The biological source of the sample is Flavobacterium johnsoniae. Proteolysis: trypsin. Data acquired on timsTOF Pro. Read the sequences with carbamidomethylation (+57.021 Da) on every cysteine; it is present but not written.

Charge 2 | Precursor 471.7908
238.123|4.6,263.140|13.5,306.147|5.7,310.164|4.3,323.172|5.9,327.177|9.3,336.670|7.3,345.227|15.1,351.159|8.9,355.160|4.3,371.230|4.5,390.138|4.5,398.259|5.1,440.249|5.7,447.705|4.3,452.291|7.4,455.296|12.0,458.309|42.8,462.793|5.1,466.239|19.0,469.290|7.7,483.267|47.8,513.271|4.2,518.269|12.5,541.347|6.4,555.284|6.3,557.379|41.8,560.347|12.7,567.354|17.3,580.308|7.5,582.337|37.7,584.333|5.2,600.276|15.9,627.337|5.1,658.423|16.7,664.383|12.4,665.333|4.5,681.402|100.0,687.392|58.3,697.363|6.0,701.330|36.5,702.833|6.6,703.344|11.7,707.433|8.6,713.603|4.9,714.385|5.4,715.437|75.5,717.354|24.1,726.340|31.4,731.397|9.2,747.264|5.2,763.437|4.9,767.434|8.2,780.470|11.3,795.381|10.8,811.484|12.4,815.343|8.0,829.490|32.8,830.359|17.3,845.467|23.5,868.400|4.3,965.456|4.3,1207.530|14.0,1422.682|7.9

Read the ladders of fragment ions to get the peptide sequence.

With a charge of 2+, the precursor at m/z 471.7908 amounts to 941.567 Da as a neutral molecule.

y ions in order from the C-terminus, measured from water plus a proton (19.018):
y ion 345.227: +326.209 = an unresolved gap
y ion 458.309: +113.082 = L/I
y ion 557.379: +99.070 = V
y ion 658.423: +101.044 = T
y ion 715.437: +57.014 = G
y ion 829.490: +114.053 = N
Intact peptide (MH+) less the final y ion: 113.08 = L/I

These singly charged ions give only part of the sequence: LNGTVL<326.209>. L stands for leucine or isoleucine, which have the same mass.

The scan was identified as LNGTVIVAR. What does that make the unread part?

Gap 326.209 -> VAR (326.207)
Total: 941.566 Da calculated, 941.567 Da from the precursor.

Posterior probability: 0.99
Interpreted peaks:
y7	715.44
y4	458.31
y5	557.38
y8	829.49
y6	658.42
y3	345.23
y8-18	811.48
p-18^2	462.79
GTVI internal	371.23